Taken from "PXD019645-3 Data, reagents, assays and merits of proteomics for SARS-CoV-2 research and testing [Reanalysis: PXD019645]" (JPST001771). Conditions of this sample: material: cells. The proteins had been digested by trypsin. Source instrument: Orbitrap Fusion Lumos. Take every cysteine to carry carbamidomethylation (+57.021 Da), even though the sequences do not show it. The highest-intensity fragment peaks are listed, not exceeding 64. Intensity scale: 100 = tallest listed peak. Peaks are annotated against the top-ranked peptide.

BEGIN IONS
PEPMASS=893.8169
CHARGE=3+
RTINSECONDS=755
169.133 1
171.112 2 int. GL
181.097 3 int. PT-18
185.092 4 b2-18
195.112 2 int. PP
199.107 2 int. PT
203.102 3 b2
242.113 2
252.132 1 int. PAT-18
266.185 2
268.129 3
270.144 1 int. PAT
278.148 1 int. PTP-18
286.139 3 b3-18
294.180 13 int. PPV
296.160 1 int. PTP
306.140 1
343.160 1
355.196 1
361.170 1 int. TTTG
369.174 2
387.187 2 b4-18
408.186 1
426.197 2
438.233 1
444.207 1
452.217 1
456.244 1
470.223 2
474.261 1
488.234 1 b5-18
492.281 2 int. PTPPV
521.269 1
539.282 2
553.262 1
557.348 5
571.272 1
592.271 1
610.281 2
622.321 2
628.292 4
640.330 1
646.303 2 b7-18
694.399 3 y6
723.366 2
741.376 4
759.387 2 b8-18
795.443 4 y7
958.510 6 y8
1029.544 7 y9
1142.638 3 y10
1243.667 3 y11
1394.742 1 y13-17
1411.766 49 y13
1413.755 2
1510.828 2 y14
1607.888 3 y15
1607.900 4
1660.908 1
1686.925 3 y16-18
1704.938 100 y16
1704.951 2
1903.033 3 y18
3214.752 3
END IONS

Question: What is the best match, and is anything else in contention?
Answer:
1. TTTTTTGLPTPPVPATLAYTHPALTR	almost certain, 99%

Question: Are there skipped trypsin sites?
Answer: Count: 0.